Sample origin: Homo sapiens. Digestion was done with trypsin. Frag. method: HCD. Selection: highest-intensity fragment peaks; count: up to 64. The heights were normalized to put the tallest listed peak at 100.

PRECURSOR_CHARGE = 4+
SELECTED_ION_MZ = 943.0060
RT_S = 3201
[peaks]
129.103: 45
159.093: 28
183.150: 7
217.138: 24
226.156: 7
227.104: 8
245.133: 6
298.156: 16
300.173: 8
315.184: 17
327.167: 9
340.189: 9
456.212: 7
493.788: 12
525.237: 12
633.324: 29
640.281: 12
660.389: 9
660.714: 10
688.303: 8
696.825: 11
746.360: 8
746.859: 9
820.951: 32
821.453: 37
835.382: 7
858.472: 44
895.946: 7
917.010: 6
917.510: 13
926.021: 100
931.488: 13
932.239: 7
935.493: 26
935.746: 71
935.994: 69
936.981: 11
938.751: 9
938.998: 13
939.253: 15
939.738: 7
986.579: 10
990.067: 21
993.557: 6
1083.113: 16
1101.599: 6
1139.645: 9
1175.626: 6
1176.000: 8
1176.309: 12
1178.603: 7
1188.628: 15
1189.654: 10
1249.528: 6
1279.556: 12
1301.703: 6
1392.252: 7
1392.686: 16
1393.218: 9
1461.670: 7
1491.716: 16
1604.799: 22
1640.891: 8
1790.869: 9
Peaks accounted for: [(926.02, "y17 2+"), (129.10, "y1-H2O"), (858.47, "y8"), (821.45, "y15 2+ iso1"), (820.95, "y15 2+"), (633.32, "y6"), (159.09, "Imm-W"), (217.14, "a2"), (1604.80, "b14"), (990.07, "y18 2+"), (315.18, "internal WK"), (1083.11, "y19 2+"), (1491.72, "b13"), (939.25, "parent-NH3 4+ iso2"), (1188.63, "y11"), (939.00, "parent-NH3 4+ iso1"), (917.51, "y24 3+"), (493.79, "y9 2+"), (1279.56, "b11"), (640.28, "b11 2+"), (696.83, "b12 2+"), (986.58, "y9"), (1139.65, "y20 2+"), (746.86, "b13 2+ iso1"), (340.19, "internal LPE"), (1790.87, "b15"), (938.75, "parent-NH3 4+"), (660.39, "y18 3+"), (688.30, "b12-NH3 2+"), (227.10, "internal PE"), (1640.89, "y15"), (746.36, "b13 2+"), (300.17, "internal LW"), (835.38, "b7"), (226.16, "internal KP"), (895.95, "b15 2+"), (245.13, "b2"), (1175.63, "y31 3+"), (1301.70, "y12"), (1101.60, "y10"), (917.01, "y17-H2O 2+")]
Leading candidate: MIESMSRPSMELVLWKPLPELLSDKPKPSSNTK
How sure: 0.99
Alternatives: none in contention
Chemical formula: C167H278N42O50S3; Theoretical neutral mass: 3767.9664 Da; Cleavages seen: 16 of 32; From protein: Coiled-coil domain-containing protein 117 (CCDC117, Q8IWD4); Residues: 197-229; Measured neutral mass: 3767.995 Da; Order taken from the database: M1-I2, E3-R7, P8-S9, M10-E11, P17-L18, P19-L21, P26-K27, P28-K33